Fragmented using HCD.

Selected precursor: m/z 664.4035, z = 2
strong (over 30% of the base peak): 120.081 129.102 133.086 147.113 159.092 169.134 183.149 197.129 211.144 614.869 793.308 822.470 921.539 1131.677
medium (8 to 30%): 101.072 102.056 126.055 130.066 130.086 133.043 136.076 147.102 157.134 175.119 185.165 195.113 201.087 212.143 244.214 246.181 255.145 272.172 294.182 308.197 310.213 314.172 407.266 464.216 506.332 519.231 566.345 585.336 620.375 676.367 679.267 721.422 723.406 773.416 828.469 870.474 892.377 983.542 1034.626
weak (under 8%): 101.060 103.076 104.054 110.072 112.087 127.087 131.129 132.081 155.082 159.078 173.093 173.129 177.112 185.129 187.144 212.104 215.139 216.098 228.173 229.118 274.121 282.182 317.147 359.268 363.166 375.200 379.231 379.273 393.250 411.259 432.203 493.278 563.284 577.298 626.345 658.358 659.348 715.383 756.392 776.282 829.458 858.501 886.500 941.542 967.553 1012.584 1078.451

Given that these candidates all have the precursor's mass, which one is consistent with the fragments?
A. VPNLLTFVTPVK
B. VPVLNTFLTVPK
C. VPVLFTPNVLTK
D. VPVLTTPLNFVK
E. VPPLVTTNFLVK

Which one? E, VPPLVTTNFLVK. The matched b and y ions number 6 for A, 5 for B, 6 for C, 8 for D and 15 for E.

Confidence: 0.99
Ions assigned:
y1 +K: 147.113
y2 +V: 246.181
y3 +L: 359.268
y5 +NF: 620.375
y6 +T: 721.422
y8 +VT: 921.539
y9 +L: 1034.626
y10 +P: 1131.677
y10++: 566.345
y11++ +P: 614.869
b2 +VP: 197.129
b3 +P: 294.182
b4 +L: 407.266
b5 +V: 506.332
b8 +TTN: 822.470
y1-H2O: 129.102
y1-NH3: 130.086
y2-H2O: 228.173
a2: 169.134
a4: 379.273
int PPL: 308.197
int PLV: 310.213
int TTN: 317.147
int TNF: 363.166
int NFL: 375.200
int PLVT: 411.259
int TTNF: 464.216
immonium F: 120.081